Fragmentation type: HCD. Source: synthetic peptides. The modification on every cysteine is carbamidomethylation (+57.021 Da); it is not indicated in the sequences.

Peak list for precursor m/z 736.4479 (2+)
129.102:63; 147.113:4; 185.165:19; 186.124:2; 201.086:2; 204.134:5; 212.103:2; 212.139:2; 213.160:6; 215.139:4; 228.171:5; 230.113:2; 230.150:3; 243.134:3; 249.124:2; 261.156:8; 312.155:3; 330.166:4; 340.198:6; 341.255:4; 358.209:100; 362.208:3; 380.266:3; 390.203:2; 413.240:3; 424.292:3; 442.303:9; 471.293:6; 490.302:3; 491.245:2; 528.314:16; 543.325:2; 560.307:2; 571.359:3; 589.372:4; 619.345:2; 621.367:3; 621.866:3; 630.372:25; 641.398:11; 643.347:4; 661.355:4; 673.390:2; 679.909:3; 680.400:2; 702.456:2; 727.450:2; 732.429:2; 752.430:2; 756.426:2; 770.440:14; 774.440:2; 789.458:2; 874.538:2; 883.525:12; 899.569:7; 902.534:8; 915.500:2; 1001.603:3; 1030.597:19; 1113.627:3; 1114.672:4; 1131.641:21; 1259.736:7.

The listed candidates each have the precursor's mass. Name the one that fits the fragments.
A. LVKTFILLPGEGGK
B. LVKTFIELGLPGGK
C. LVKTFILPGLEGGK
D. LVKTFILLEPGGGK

Final answer: B, LVKTFIELGLPGGK. b and y ions matched in the spectrum: 16 for A, 20 for B, 17 for C and 15 for D.

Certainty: 99%
Identified fragments:
y1 147.113
y2 204.134
y3 261.156
y4 358.209
y5 471.293
y6 528.314
y7 641.398
y8 770.440
y9 883.525
y10 1030.597
y11 1131.641
y12 1259.736
y12++ 630.372
y13++ 679.909
b2 213.160
b3 341.255
b4 442.303
b5 589.372
b6 702.456
b9 1001.603
y1-H2O 129.102
y2-H2O 186.124
y4-H2O 340.198
y8-H2O 752.430
y11-H2O 1113.627
y12-H2O++ 621.367
b4-H2O 424.292
b5-H2O 571.359
a2 185.165
p-H2O++ 727.450
internal PGG 212.103
internal KT-H2O 212.139
internal IE-CO 215.139
internal VK 228.171
internal KT 230.150
internal IE 243.134
internal TF 249.124
internal TFI 362.208
internal FIE 390.203
internal IELG 413.240
internal KTFI 490.302
y12-H2O++ M+1 621.866